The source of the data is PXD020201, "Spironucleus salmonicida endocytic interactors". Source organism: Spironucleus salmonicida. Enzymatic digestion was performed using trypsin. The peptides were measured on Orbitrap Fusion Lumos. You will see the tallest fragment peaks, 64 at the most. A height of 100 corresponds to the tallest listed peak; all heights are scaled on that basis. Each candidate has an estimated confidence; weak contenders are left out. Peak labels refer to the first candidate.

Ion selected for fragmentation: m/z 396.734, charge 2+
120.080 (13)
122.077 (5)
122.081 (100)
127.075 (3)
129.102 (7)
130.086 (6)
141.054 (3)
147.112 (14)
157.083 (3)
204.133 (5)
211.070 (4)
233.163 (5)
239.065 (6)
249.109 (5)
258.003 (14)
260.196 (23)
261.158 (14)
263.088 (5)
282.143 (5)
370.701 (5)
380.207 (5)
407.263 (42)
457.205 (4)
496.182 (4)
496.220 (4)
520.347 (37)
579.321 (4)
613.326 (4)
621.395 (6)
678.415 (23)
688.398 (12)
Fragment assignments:
407.263: y3
520.347: y4
678.415: y6
260.196: y2
147.112: y1
261.158: int(LF)
120.080: imm F
129.102: y1-H2O
621.395: y5
130.086: y1-NH3
233.163: int(LF-CO)
Proposed peptides: {"NGTLFLK": "99%"}
Molecular formula: C37H61N9O10
Monoisotopic mass: 791.4541 Da
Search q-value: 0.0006
Neutral mass: 791.453 Da
Order taken from the database: none